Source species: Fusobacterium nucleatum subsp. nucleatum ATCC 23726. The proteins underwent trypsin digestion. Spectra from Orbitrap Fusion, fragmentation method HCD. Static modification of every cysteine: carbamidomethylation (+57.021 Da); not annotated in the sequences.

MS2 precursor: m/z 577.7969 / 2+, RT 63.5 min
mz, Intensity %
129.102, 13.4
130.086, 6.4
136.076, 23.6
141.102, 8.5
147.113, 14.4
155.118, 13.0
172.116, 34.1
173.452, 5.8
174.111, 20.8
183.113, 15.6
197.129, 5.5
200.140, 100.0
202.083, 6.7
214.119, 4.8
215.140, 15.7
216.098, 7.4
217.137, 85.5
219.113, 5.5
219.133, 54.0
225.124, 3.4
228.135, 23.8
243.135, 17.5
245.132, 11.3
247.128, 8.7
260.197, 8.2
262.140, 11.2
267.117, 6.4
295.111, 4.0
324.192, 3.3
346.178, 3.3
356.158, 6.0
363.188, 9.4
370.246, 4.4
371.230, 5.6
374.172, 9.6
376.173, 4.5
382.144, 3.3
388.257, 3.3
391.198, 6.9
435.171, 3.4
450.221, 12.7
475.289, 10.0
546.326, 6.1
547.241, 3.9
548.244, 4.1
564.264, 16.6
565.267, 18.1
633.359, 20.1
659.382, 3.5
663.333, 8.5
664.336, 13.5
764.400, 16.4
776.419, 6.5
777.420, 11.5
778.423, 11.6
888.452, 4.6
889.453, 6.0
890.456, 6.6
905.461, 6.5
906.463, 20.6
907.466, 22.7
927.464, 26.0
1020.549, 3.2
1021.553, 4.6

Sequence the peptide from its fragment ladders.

With a charge of 2+, the precursor at m/z 577.7969 amounts to 1153.579 Da as a neutral molecule.

The y-ion series, read from the C-terminus, with a start of 19.018 (water plus a proton):
y1 147.113: +128.095 = K
y2 260.197: +113.084 = L/I
y3 388.257: +128.060 = Q
y4 475.289: +87.032 = S
y5 546.326: +71.037 = A
y6 633.359: +87.033 = S
y7 764.400: +131.041 = M
y8 927.464: +163.064 = Y
Difference between MH+ and the last y ion: 227.12 = perhaps A + R, or L/I + N, or Q + V (order unknown)

b ladder, starting at 1.007 for a proton, read from the N-terminus:
b2 228.135: +227.128 = perhaps A + R, or L/I + N, or Q + V (order unknown)
b3 391.198: +163.063 = Y

Result: {227.128}YMSASQLK, incomplete where a mass is shown. Mass does not tell L from I, so L stands for either.

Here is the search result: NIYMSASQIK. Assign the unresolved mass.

227.128 Da is NI, whose residues add up to 227.127.
Total: 1153.580 Da calculated, 1153.579 Da from the precursor.

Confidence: 0.99
Explained peaks: 200.140: a2; 927.464: y8; 228.135: b2; 136.076: immonium Y; 633.359: y6; 764.400: y7; 147.113: y1; 129.102: y1-18; 475.289: y4; 374.172: b3-17; 260.197: y2; 391.198: b3; 130.086: y1-17; 546.326: y5; 371.230: y3-17; 370.246: y3-18; 388.257: y3; 382.144: internal-YMS